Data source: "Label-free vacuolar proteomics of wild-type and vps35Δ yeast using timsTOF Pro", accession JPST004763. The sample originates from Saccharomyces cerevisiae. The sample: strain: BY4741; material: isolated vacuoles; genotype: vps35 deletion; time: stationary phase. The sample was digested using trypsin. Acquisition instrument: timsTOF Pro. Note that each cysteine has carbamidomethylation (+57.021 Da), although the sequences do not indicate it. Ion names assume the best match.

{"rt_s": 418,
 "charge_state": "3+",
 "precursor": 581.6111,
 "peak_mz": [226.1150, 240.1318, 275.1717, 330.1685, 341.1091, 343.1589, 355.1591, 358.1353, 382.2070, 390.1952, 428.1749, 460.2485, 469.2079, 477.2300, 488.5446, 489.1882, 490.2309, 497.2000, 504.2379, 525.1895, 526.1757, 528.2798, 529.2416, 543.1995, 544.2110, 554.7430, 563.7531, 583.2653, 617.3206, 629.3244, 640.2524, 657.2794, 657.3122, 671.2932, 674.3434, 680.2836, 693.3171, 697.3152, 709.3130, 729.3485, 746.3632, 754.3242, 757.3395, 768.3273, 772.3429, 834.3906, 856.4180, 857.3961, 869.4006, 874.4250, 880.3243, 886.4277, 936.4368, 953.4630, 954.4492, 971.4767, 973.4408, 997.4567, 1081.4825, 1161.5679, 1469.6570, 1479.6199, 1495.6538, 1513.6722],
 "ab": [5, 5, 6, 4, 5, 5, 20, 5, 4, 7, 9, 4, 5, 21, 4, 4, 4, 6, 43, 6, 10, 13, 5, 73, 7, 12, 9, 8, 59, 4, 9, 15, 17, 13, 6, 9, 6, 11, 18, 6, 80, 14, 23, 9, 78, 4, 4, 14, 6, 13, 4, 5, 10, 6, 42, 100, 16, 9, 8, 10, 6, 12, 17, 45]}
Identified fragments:
275.1717 y2 +QK
390.1952 y3 +D
504.2379 y4 +N
617.3206 y5 +I
746.3632 y6 +E
874.4250 y7 +Q
971.4767 y8 +P
1513.6722 y13
757.3395 y13(2+)
528.2798 b5
657.3122 b6 +E
772.3429 b7 +D
869.4006 b8 +P
997.4567 b9 +Q
563.7531 b10(2+) +E
729.3485 y6-NH3
856.4180 y7-H2O
857.3961 y7-NH3
953.4630 y8-H2O
954.4492 y8-NH3
477.2300 y8-H2O(2+)
1495.6538 y13-H2O
754.3242 b7-H2O
490.2309 b9-H2O(2+)
554.7430 b10-H2O(2+)
629.3244 a6
343.1589 internal IND
355.1591 internal PQE
358.1353 internal NDQ
428.1749 internal PSNE
543.1995 internal PSNED
640.2524 internal PSNEDP
697.3152 internal PQEIND
ID: TKPSNEDPQEINDQK
Posterior probability: 0.99
Calculated mass: 1741.8119 Da
Precursor mass error: -0.2 ppm
Explained intensity: 77%
Bond coverage: 10 of 14
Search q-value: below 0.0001
Protein: ATP-dependent bile acid permease (YBT1, P32386)
Location: 447-461
Precursor neutral mass: 1741.811 Da
Stretches of unproven order: T1-K2, P3-N5, Q14-K15